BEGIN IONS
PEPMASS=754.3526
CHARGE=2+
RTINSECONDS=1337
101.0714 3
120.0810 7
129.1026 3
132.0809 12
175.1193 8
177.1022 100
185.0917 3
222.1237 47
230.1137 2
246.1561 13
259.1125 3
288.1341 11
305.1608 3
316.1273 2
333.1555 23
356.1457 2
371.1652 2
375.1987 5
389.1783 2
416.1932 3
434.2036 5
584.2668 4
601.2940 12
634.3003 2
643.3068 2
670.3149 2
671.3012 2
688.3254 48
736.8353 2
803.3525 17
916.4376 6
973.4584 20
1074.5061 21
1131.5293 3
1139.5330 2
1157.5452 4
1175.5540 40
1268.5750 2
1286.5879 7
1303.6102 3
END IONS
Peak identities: y1 +R at 175.1193, y2 +A at 246.1561, y3 +E at 375.1987, y5 +PE at 601.2940, y6 +S at 688.3254, y7 +D at 803.3525, y8 +L at 916.4376, y9 +G at 973.4584, y10 +T at 1074.5061, y11 +T at 1175.5540, y12 +Q at 1303.6102, b2 +[Carbamidomethyl]-FQ at 333.1555, b3 +T at 434.2036, y5-NH3 at 584.2668, y6-H2O at 670.3149, y6-NH3 at 671.3012, y11-H2O at 1157.5452, y12-NH3 at 1286.5879, y12-H2O++ at 643.3068, b2-NH3 at 316.1273, b3-H2O at 416.1932, a1 at 177.1022, a2 at 305.1608, int. SP at 185.0917, int. QT at 230.1137, int. PEE at 356.1457, Q immonium at 101.0714, F immonium at 120.0810
Possible peptides:
1) [Carbamidomethyl]-FQTTGLDSPEEAR [80%]

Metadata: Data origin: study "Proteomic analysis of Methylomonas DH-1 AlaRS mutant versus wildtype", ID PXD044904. The sample was taken from Methylomonas sp. The study asks why a single-point mutation (L219M) in alanyl-tRNA synthetase raises lactate tolerance in the methanotroph Methylomonas sp. DH-1. Whole-cell proteomes of strains carrying wild-type AlaRS or AlaRS L219M were compared under normal growth and lactate stress. Sample conditions: strain: DH-1; material: cells; medium: nitrate mineral salts medium with 20% methane. Proteins were proteolysed with trypsin. Spectra from Q Exactive Plus, fragmentation method HCD.